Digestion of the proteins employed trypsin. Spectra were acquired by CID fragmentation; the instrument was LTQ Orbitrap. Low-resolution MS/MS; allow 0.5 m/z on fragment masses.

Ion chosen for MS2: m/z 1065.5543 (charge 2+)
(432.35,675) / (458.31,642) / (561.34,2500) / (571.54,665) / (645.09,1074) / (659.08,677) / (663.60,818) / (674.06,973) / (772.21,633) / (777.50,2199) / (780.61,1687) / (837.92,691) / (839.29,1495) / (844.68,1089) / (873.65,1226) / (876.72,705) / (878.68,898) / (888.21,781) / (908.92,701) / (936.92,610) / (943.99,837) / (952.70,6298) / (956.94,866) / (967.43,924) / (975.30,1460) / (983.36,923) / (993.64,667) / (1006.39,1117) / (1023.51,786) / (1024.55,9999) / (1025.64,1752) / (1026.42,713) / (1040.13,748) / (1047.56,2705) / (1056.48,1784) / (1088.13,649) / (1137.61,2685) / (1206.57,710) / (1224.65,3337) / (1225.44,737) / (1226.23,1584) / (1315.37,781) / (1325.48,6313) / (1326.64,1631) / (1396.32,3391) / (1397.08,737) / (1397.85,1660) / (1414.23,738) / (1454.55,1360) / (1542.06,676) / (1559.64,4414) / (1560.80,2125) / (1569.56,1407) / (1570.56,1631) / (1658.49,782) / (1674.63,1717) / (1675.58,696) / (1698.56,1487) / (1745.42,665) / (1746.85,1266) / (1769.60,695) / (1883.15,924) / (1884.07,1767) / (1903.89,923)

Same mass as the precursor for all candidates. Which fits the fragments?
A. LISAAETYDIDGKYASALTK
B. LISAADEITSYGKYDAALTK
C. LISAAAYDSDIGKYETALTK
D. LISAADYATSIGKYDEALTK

LISAADYATSIGKYDEALTK, option D.

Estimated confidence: 99%
Peak identities:
y9: 1024.55
y12: 1325.48
y18(2+): 952.70
y14: 1559.64
y13: 1396.32
y11: 1224.65
y10: 1137.61
y5: 561.34
y14 iso1: 1560.80
p-H2O(2+): 1056.48
y9 iso1: 1025.64
y15: 1674.63
y14(2+): 780.61
y12 iso1: 1326.64
b15 iso1: 1570.56
y7: 839.29
b16: 1698.56
b10-H2O: 975.30
b15: 1569.56
b14: 1454.55
y16(2+): 873.65
y9-H2O: 1006.39
y8: 967.43
y18: 1903.89
y12(2+): 663.60
b9-H2O: 888.21
y11-H2O: 1206.57
y17(2+): 908.92
y15 iso1: 1675.58
b17: 1769.60
y15(2+): 837.92
y6-NH3: 659.08
y4: 432.35